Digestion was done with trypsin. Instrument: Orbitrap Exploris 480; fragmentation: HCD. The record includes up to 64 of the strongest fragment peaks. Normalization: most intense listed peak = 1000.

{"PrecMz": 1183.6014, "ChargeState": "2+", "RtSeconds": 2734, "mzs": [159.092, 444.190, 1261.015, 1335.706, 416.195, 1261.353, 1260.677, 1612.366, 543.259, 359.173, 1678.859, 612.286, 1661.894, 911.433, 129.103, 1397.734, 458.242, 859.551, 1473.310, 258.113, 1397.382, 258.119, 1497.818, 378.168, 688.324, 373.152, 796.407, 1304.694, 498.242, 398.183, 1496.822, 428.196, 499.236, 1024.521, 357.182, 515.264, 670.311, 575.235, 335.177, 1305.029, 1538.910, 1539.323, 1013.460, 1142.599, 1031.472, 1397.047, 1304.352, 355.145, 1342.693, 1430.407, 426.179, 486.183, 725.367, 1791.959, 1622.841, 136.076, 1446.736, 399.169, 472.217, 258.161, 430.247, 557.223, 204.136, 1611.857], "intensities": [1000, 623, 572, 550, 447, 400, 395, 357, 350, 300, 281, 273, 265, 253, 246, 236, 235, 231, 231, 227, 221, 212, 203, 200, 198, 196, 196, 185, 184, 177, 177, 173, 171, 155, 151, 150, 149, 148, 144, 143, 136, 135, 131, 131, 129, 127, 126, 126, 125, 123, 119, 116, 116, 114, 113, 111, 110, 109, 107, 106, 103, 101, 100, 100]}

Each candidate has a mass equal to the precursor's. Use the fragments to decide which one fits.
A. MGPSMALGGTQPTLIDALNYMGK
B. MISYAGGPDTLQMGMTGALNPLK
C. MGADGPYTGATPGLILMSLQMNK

Answer: A (MGPSMALGGTQPTLIDALNYMGK).

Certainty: very likely, 90%
Ion assignments: y2 +GK 204.14; y3 +M 335.18; y4 +Y 498.24; y5 +N 612.29; y6 +L 725.37; y7 +A 796.41; y8 +D 911.43; y9 +I 1024.52; y12 +PTL 1335.71; y16 1678.86; b6 575.24; b7 +L 688.32; b11 1031.47; y1-H2O 129.10; y13-NH3 1446.74; b4-H2O 355.15; b5-H2O 486.18; b6-H2O 557.22; b7-H2O 670.31; b11-H2O 1013.46; imm Y 136.08